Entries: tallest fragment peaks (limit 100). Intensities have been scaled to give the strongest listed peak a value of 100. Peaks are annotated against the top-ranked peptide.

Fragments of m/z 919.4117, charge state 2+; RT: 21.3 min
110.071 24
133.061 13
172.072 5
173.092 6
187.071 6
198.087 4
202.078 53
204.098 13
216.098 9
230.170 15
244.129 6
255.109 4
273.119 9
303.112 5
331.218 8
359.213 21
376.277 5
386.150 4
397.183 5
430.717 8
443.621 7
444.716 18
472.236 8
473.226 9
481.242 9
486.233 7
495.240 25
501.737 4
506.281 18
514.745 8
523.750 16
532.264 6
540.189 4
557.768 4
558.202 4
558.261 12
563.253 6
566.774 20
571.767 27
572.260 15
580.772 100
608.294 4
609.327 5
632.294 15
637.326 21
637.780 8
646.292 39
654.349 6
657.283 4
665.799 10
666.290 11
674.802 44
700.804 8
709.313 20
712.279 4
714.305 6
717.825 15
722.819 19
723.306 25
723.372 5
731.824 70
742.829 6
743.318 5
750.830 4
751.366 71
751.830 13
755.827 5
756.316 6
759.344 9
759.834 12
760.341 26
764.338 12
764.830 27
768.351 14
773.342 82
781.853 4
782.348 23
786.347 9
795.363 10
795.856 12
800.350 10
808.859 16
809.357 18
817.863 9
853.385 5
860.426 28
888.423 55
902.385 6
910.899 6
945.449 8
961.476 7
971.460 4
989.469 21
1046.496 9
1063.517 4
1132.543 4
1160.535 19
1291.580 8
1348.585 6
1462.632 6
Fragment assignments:
m/z 133.06: y1 +N
m/z 204.10: y2 +A
m/z 359.21: b1 +(+229.16)-E
m/z 506.28: b2 +F
m/z 637.33: b3 +M
m/z 751.37: b4 +N
m/z 888.42: b5 +H
m/z 989.47: b6 +T
m/z 1046.50: b7 +G
m/z 523.75: b7(2+)
m/z 1160.54: b8 +N
m/z 580.77: b8(2+)
m/z 1291.58: b9 +M
m/z 646.29: b9(2+)
m/z 1348.59: b10 +G
m/z 674.80: b10(2+)
m/z 1462.63: b11 +N
m/z 731.82: b11(2+)
m/z 782.35: b12(2+) +T
m/z 817.86: b13(2+) +A
m/z 853.39: b14(2+) +A
m/z 187.07: y2-17
m/z 971.46: b6-18
m/z 514.75: b7-18(2+)
m/z 571.77: b8-18(2+)
m/z 572.26: b8-17(2+)
m/z 637.78: b9-17(2+)
m/z 665.80: b10-18(2+)
m/z 666.29: b10-17(2+)
m/z 722.82: b11-18(2+)
m/z 723.31: b11-17(2+)
m/z 773.34: b12-18(2+)
m/z 808.86: b13-18(2+)
m/z 809.36: b13-17(2+)
m/z 331.22: a1
m/z 609.33: a3
m/z 723.37: a4
m/z 860.43: a5
m/z 961.48: a6
m/z 1132.54: a8
m/z 910.90: parent-17(2+)
m/z 172.07: int GN
m/z 173.09: int TA
m/z 198.09: int NT-18
m/z 216.10: int NT
m/z 244.13: int TAA
m/z 255.11: int TGN-18
m/z 273.12: int TGN
m/z 303.11: int GNM
m/z 110.07: H immonium
m/z 230.17: cleaved tag
Sequence: (+229.16)-EFMNHTGNMGNTAAN (almost certain, 99%)
Formula: C72[13C]4H117N22[15N]O26S2 | Theoretical neutral mass: 1836.8086 Da | Matched intensity: 66% | Cleavages seen: 14 of 14 | From protein: Copper-binding protein MbnP-like domain-containing protein (EU348_12590, A0A411DNM6) | Location: 184-198 | Observed mass: 1836.809 Da | Cleavage: one end was not made by the enzyme

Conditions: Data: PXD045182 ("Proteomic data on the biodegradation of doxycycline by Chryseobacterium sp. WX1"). The analysed material came from Chryseobacterium sp. P567. Experimental condition: strain: WX1; material: cells; time: 24 h; medium: doxycycline degradation medium. Protease: trypsin. Measured on Orbitrap Exploris 480 (HCD).